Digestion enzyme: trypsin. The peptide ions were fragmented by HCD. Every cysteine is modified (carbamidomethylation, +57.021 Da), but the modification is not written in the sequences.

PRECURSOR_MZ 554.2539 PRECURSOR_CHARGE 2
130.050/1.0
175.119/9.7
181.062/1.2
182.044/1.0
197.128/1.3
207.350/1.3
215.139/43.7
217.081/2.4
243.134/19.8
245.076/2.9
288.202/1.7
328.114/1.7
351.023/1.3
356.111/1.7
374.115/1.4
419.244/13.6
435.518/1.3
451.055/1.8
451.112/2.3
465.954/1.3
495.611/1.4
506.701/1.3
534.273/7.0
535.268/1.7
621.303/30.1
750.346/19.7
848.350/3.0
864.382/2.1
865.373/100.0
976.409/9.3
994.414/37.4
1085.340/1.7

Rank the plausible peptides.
{"IEN(+0.98)ESDMIR": "confident"}

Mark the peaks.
{"y1+": 175.119, "a2+": 215.139, "int ES": 217.081, "b2+": 243.134, "int EN(+0.98)": 245.076, "y2+": 288.202, "y3+": 419.244, "y4+": 534.273, "y5+": 621.303, "y6+": 750.346, "y7-NH3+": 848.350, "y7+": 865.373, "y8-H2O+": 976.409, "y8+": 994.414}

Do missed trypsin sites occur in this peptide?
It has none.

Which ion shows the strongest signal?
m/z 865.373 is due to y7+, that is, the last 7 residues (NESDMIR), charge 1+.